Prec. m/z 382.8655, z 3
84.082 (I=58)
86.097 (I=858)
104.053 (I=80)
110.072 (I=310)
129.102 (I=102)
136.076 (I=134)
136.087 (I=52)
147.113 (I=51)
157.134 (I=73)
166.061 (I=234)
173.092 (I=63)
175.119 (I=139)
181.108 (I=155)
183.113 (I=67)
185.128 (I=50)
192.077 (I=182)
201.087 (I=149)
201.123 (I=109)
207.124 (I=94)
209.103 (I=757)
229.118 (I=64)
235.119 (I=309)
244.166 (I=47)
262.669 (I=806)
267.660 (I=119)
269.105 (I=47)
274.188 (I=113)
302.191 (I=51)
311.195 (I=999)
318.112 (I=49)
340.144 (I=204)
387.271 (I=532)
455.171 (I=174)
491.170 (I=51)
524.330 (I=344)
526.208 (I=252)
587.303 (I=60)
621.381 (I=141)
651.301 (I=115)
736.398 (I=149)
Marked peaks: y1 = 175.12 | y2 = 274.19 | y3 = 387.27 | y4 = 524.33 | y4^2 = 262.67 | y5 = 621.38 | y5^2 = 311.20 | b2 = 209.10 | b3 = 340.14 | b5 = 526.21 | a2 = 181.11 | internal PH-CO = 207.12 | internal PH = 235.12 | internal HM = 269.11 | internal MAD = 318.11 | internal HMAD = 455.17 | immonium L/I = 86.10 | immonium M = 104.05 | immonium H = 110.07
Peptide candidates:
- AHMADPHLVR [0.99]
Mods: none
Chemical formula: C49H79N17O13S
Backbone bonds with an ion: 7 of 9
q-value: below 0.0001
Protein match: NADH:flavin oxidoreductase/NADH oxidase (Pden_1197, A1B1A8)
Residues: 323-332
Measured neutral mass: 1145.575 Da

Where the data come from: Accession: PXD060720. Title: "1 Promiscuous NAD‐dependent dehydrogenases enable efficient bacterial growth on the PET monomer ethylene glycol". This one is from Paracoccus denitrificans SD1. The sample: material: cells. Proteins were proteolysed with trypsin. Instrument = Orbitrap Exploris 480; fragmentation = HCD.